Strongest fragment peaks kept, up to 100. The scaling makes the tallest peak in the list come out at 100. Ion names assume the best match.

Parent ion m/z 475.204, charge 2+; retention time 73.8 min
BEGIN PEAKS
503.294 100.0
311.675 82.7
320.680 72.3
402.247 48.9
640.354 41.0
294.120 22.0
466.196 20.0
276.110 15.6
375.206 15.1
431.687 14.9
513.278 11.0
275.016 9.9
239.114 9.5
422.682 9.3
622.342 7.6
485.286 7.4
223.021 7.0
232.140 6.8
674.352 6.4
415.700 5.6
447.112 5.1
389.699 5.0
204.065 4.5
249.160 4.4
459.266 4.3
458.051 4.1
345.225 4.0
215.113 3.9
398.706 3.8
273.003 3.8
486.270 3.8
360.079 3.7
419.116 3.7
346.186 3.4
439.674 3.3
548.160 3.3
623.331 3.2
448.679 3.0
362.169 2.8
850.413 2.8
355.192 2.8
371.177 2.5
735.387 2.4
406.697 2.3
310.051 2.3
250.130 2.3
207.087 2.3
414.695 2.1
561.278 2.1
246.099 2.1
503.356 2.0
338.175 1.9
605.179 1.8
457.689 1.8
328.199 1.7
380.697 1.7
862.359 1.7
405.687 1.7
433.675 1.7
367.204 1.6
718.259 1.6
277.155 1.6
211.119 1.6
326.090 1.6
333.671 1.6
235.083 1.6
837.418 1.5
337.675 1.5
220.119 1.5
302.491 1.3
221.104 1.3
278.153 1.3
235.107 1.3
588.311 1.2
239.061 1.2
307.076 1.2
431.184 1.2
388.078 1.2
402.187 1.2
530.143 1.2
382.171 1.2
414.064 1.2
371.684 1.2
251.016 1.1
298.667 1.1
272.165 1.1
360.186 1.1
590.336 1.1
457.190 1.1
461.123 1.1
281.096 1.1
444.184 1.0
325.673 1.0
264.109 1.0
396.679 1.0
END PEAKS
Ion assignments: y2 +GR 232.140 | y3 +L 345.225 | y4 +G 402.247 | y5 +T 503.294 | y6 +H 640.354 | y6++ 320.680 | y7 +C(cys) 862.359 | y7++ 431.687 | b2 +SC(cys) 310.051 | b3 +H 447.112 | b4 +T 548.160 | b5 +G 605.179 | b6 +L 718.259 | y2-NH3 215.113 | y3-NH3 328.199 | y5-H2O 485.286 | y5-NH3 486.270 | y6-H2O 622.342 | y6-NH3 623.331 | y6-H2O++ 311.675 | y7-H2O++ 422.682 | a3 419.116 | parent-H2O++ 466.196 | internal HT-CO 211.119 | internal HT-H2O 221.104 | internal HT 239.114 | internal C(cys)H 360.079
Candidate: SC(cys)HTGLGR (probable)
Modified residues: cysteinylation on C2 | Formula: C35H60N14O13S2 | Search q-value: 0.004

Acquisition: The sample was taken from Homo sapiens. Digest: trypsin. The technique used to fragment the peptides was HCD.